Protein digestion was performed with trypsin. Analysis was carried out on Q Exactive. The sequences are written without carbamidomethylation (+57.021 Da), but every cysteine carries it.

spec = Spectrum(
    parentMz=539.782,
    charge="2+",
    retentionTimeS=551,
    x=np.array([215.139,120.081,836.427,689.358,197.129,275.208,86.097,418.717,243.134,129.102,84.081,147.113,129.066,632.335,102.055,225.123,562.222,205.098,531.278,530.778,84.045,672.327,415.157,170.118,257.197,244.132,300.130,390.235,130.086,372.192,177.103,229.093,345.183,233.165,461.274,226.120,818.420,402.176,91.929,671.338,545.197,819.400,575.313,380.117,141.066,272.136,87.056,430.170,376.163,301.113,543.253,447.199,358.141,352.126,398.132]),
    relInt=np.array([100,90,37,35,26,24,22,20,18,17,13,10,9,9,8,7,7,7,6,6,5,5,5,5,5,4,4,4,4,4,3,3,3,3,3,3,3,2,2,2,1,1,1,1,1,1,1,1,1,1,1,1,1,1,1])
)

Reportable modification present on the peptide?
No modification to report.

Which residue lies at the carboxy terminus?
The residue is lysine (K).

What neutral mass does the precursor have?
Applying (m/z − 1.00728) × 2 yields 1077.549 Da.

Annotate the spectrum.
147.113 [y1 +K], 275.208 [y2 +K], 390.235 [y3 +D], 461.274 [y4 +A], 575.313 [y5 +N], 632.335 [y6 +G], 689.358 [y7 +G], 345.183 [y7^2], 836.427 [y8 +F], 418.717 [y8^2], 243.134 [b2 +EI], 129.102 [y1-18], 130.086 [y1-17], 257.197 [y2-18], 672.327 [y7-17], 818.420 [y8-18], 819.400 [y8-17], 225.123 [b2-18], 372.192 [b3-18], 102.055 [a1], 215.139 [a2], 530.778 [precursor-18^2], 177.103 [internal-FG-28], 205.098 [internal-FG], 229.093 [internal-GGN], 300.130 [internal-GGNA], 301.113 [internal-NAD], 376.163 [internal-FGGN], 84.045 [immonium E-18], 84.081 [immonium K-17], 86.097 [immonium L/I], 87.056 [immonium N], 120.081 [immonium F], 531.278 [precursor-18^2+i]

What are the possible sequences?
EIFGGNADKK
Match confidence: 99%
Other contenders: -